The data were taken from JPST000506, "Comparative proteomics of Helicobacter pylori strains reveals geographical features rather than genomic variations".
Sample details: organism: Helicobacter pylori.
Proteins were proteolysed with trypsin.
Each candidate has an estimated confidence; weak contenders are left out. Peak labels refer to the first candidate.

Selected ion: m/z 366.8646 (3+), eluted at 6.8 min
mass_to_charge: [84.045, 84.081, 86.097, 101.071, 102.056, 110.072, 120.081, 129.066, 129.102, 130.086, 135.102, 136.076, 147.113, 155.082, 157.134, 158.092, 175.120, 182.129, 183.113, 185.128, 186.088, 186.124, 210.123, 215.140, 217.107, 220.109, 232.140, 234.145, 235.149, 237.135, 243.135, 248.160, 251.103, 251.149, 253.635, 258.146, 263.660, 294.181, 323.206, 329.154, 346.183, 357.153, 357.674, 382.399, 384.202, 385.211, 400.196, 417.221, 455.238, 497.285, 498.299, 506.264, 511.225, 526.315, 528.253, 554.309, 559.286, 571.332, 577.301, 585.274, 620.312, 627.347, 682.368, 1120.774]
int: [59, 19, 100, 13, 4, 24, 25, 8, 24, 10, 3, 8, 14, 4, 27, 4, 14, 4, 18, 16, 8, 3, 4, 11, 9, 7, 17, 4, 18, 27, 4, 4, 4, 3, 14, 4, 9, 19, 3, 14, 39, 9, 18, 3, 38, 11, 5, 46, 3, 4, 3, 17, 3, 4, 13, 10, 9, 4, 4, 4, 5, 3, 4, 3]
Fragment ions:
| m/z | ion |
|---|---|
| 84.045 | Imm-Q-NH3 |
| 86.097 | Imm-L/I |
| 101.071 | Imm-Q |
| 110.072 | Imm-H |
| 120.081 | Imm-F |
| 158.092 | y1-NH3+ |
| 175.120 | y1+ |
| 186.088 | internal GQ |
| 232.140 | y2+ |
| 237.135 | b2+ |
| 329.154 | y3-NH3+ |
| 346.183 | y3+ |
| 384.202 | b3+ |
| 400.196 | y4-NH3+ |
| 417.221 | y4+ |
| 455.238 | internal HFLG |
| 497.285 | b4+ |
| 526.315 | a5+ |
| 528.253 | y5-NH3+ |
| 554.309 | b5+ |
| 585.274 | y6-NH3+ |
| 682.368 | b6+ |
Proposed sequence: VHFLGQANGR
Reliability: 99%
PTMs: none | Theoretical neutral mass: 1097.5730 Da | Share of listed intensity explained: 56% | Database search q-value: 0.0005 | Measured neutral mass: 1097.572 Da | Stretches of unproven order: V1-H2